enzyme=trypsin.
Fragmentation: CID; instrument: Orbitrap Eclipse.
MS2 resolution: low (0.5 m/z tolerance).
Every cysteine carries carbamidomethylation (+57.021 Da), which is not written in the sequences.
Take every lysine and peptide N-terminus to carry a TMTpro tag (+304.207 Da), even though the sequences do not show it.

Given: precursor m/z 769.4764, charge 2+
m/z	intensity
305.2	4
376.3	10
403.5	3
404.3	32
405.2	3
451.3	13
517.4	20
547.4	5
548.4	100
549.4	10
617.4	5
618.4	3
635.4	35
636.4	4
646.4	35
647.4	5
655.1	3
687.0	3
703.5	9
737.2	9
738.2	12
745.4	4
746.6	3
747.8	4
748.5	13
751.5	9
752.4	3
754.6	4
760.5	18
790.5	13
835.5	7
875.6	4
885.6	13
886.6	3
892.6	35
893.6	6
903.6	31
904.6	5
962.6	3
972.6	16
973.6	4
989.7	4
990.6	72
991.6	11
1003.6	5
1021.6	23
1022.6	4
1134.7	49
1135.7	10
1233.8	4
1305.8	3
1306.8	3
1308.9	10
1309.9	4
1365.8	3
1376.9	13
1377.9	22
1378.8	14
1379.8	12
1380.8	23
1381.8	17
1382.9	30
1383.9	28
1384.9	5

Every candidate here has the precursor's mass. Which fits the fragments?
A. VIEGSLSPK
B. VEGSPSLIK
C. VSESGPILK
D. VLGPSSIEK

Best fit: A

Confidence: 0.99
Fragment ions: 376.3 = a1; 404.3 = b1; 405.2 = b1 13C; 451.3 = y1; 517.4 = b2; 548.4 = y2; 549.4 = y2 13C; 617.4 = y3-H2O; 635.4 = y3; 636.4 = y3 13C; 646.4 = b3; 647.4 = b3 13C; 703.5 = b4; 748.5 = y4; 760.5 = precursor-H2O++; 790.5 = b5; 835.5 = y5; 885.6 = b6-H2O; 886.6 = b6-H2O 13C; 892.6 = y6; 893.6 = y6 13C; 903.6 = b6; 904.6 = b6 13C; 962.6 = a7; 972.6 = b7-H2O; 990.6 = b7; 991.6 = b7 13C; 1003.6 = y7-H2O; 1021.6 = y7; 1022.6 = y7 13C; 1134.7 = y8; 1135.7 = y8 13C